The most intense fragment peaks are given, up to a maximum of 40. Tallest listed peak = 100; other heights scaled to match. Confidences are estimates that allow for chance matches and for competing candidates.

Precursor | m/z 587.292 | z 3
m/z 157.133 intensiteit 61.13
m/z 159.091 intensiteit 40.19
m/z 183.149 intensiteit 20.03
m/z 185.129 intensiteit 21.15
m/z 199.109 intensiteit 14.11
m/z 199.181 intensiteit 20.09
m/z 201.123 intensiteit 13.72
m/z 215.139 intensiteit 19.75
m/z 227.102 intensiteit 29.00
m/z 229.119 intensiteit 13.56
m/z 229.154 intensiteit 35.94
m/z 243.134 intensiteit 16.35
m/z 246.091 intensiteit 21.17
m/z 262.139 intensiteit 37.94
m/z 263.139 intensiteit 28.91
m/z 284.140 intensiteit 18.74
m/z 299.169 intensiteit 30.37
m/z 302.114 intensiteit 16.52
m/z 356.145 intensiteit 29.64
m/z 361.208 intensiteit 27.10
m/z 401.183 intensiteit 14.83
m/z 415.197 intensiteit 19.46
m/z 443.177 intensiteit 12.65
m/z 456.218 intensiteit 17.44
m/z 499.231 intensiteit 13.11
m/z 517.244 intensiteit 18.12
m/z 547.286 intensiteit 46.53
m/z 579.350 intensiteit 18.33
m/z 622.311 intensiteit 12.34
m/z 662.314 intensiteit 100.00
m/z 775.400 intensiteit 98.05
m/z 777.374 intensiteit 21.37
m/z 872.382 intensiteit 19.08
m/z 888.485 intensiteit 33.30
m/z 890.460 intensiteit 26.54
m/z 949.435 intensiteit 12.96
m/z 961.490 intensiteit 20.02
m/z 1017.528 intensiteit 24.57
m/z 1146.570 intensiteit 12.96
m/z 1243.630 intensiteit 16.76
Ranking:
1. ALNMSPEEIIDWVDK | almost certain
Modifications: none
Molecular formula: C78H122N18O26S
Theoretical neutral mass: 1758.8498 Da
Matched intensity: 78%
Backbone bonds with an ion: 11 of 14
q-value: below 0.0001
From protein: NADH-quinone oxidoreductase subunit F (nuoF, O66841)
Protein's organism: Aquifex aeolicus
Matched peaks:
m/z 157.133 intensiteit 61.13 <a2>
m/z 159.091 intensiteit 40.19 <immonium W>
m/z 183.149 intensiteit 20.03 <?>
m/z 185.129 intensiteit 21.15 <b2>
m/z 199.109 intensiteit 14.11 <internal-PE-CO>
m/z 199.181 intensiteit 20.09 <?>
m/z 201.123 intensiteit 13.72 <internal-ID-CO>
m/z 215.139 intensiteit 19.75 <internal-EI-CO>
m/z 227.102 intensiteit 29.00 <internal-PE>
m/z 229.119 intensiteit 13.56 <internal-ID>
m/z 229.154 intensiteit 35.94 <?>
m/z 243.134 intensiteit 16.35 <internal-EI>
m/z 246.091 intensiteit 21.17 <internal-NM>
m/z 262.139 intensiteit 37.94 <y2>
m/z 263.139 intensiteit 28.91 <?>
m/z 284.140 intensiteit 18.74 <?>
m/z 299.169 intensiteit 30.37 <b3>
m/z 302.114 intensiteit 16.52 <internal-DW>
m/z 356.145 intensiteit 29.64 <internal-PEE>
m/z 361.208 intensiteit 27.10 <y3>
m/z 401.183 intensiteit 14.83 <internal-DWV>
m/z 415.197 intensiteit 19.46 <internal-IDW>
m/z 443.177 intensiteit 12.65 <internal-SPEE>
m/z 456.218 intensiteit 17.44 <?>
m/z 499.231 intensiteit 13.11 <b5-H2O>
m/z 517.244 intensiteit 18.12 <b5>
m/z 547.286 intensiteit 46.53 <y4>
m/z 579.350 intensiteit 18.33 <?>
m/z 622.311 intensiteit 12.34 <y10++>
m/z 662.314 intensiteit 100.00 <y5>
m/z 775.400 intensiteit 98.05 <y6>
m/z 777.374 intensiteit 21.37 <?>
m/z 872.382 intensiteit 19.08 <b8>
m/z 888.485 intensiteit 33.30 <y7>
m/z 890.460 intensiteit 26.54 <?>
m/z 949.435 intensiteit 12.96 <?>
m/z 961.490 intensiteit 20.02 <?>
m/z 1017.528 intensiteit 24.57 <y8>
m/z 1146.570 intensiteit 12.96 <y9>
m/z 1243.630 intensiteit 16.76 <y10>

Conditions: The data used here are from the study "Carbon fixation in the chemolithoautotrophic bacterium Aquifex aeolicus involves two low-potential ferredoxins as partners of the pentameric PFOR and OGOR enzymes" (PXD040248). The biological material was derived from Aquifex aeolicus. Conditions of this sample: strain: VF5; material: cells; medium: SME mineral medium with thiosulfate under H2/CO2; time: late exponential phase; extract: total protein extract (5% SDS), S-Trap digestion. Proteins were cut into peptides with trypsin. The measurements used Q Exactive as the mass spectrometer and HCD for fragmentation.